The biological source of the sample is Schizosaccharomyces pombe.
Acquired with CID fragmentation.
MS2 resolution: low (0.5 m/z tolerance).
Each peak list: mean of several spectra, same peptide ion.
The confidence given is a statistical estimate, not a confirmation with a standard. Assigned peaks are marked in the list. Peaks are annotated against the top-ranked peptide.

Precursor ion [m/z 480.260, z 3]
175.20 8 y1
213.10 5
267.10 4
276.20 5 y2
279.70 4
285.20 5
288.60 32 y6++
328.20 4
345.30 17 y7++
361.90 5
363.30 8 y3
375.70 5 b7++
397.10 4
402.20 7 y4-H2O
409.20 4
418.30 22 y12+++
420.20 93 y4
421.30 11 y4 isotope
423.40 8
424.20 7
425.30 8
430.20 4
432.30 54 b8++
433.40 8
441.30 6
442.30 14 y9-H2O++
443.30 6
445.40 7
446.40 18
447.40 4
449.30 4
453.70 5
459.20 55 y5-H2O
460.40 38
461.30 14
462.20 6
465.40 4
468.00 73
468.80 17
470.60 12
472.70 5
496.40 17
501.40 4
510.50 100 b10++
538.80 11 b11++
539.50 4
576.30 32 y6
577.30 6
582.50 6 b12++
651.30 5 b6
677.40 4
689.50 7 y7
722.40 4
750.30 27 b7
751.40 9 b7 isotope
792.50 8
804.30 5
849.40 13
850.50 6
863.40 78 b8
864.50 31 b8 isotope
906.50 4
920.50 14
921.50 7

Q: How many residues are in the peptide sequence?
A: It contains 14 residues.

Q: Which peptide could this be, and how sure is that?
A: ADVHDIVLVGGSTR
Confidence: near certain
Lower-ranked matches: nothing close

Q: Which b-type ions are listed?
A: b6, b7, b8, b10, b11 and b12.

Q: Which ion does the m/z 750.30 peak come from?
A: m/z 750.30 corresponds to b7, i.e. the first 7 residues (ADVHDIV), charge 1+.

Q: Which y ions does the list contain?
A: y1, y2, y3, y4, y6, y7 and y12.